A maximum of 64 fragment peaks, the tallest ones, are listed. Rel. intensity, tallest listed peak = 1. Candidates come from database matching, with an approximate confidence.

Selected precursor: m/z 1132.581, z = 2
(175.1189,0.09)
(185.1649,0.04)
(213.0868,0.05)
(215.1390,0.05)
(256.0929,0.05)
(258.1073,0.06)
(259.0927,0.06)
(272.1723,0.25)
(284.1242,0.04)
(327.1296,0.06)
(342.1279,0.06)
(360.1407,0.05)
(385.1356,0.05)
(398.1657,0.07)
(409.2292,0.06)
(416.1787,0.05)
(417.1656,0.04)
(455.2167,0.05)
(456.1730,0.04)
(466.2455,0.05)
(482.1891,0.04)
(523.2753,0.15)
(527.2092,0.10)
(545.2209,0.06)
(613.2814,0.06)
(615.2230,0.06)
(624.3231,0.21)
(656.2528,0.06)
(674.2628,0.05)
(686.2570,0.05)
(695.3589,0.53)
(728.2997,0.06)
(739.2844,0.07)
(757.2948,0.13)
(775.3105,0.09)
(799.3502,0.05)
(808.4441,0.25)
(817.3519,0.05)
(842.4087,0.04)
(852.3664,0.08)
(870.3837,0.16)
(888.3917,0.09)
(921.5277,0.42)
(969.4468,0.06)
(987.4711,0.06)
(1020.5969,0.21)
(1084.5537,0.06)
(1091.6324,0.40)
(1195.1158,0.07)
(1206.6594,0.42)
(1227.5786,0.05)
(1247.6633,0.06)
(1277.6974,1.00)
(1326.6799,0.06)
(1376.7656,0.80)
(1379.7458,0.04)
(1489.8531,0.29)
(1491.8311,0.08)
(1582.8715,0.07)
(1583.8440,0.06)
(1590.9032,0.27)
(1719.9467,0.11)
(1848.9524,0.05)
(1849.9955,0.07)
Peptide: AADGTEETLVADAVLIATGGHPR
Confidence: more likely than not, 70%
Runners-up: AADGTEETIVADAVLIATGGHPR, less likely, 25%
Measured neutral mass: 2263.147 Da
Fragment assignments, taking the likeliest candidate: 175.12: y1, 215.14: int. TL, 258.11: b3, 259.09: int. EE, 272.17: y2, 342.13: int. TEE-H2O, 360.14: int. TEE, 398.17: b5-H2O, 409.23: y3, 416.18: b5, 523.28: y5, 527.21: b6-H2O, 545.22: b6, 624.32: y6, 656.25: b7-H2O, 674.26: b7, 695.36: y7, 757.29: b8-H2O, 775.31: b8, 808.44: y8, 870.38: b9-H2O, 888.39: b9, 921.53: y9, 969.45: b10-H2O, 987.47: b10, 1020.60: y10, 1091.63: y11, 1206.66: y12, 1277.70: y13, 1376.77: y14, 1489.85: y15, 1590.90: y16, 1719.95: y17

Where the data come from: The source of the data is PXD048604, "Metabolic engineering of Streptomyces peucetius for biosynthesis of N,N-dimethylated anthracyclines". The sample derives from Streptomyces peucetius subsp. caesius. Digest: trypsin. Instrument: Q Exactive HF; fragmentation: HCD.